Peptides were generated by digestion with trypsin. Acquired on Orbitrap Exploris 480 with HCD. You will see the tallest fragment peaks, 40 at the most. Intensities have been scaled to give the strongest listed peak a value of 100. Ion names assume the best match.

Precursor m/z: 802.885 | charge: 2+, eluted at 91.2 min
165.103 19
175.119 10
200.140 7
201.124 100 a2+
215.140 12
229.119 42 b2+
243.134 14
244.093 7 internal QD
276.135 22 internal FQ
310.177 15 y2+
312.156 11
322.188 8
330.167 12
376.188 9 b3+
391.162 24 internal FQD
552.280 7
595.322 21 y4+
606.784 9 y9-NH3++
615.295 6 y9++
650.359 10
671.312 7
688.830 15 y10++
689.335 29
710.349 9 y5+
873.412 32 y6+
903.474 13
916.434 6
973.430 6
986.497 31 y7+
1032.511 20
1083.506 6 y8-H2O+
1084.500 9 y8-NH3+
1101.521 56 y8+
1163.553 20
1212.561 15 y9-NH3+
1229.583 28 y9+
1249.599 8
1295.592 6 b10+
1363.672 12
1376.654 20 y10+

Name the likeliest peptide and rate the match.
DIFQDIYDREYK [very high]
Likely interfering peptide: LESLMETIHTEFR/2 at m/z 803.40, with y1+ at 175.119; b2+ at 243.134; y2+ at 322.188; b3+ at 330.167; y4+ at 552.280; y5+ at 689.335; y7+ at 903.474; y8+ at 1032.511; y9+ at 1163.553; y11+ at 1363.672